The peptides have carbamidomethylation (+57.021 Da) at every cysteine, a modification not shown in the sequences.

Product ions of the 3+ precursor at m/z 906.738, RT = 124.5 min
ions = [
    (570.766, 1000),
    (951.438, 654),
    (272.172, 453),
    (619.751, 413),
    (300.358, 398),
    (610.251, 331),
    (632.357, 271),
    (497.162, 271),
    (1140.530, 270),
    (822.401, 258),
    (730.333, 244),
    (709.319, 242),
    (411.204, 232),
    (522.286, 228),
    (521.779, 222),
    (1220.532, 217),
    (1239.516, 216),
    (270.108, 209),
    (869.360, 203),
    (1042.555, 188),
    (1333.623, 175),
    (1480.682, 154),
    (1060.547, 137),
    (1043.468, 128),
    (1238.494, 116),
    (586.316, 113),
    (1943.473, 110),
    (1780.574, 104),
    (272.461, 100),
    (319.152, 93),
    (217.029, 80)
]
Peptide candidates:
#1 DDEHIVLEPGDLFPPFS(ph)PPPS(ph)PR (prob. 99%)
Protein match: Transmembrane protein 94 (TMEM94, Q12767); Measured neutral mass: 2717.192 Da; Stretches of unproven order: D1-H4, P9-D11, P14-S17, P22-R23
Fragment ions: 570.766 is y10-H3PO4++, 951.438 is b8+, 272.172 is y2+, 619.751 is y10++, 610.251 is b5+, 632.357 is y6-H3PO4+, 497.162 is b4+, 1140.530 is b20++, 822.401 is b7+, 730.333 is y6+, 709.319 is b6+, 1220.532 is b11+, 270.108 is PGD internal, 1333.623 is b12+, 1480.682 is b13+, 1043.468 is b18++, 1238.494 is y10+

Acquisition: Source species: Homo sapiens. The sample: strain: Jurkat (CD22BBz CAR clone) co-incubated with NALM6; material: cells; time: 15 min co-incubation; extract: phosphopeptides (TiO2 and Fe-NTA enrichment); fraction: high pH fraction 6. The proteins underwent trypsin digestion. Measured on Q Exactive HF-X (HCD).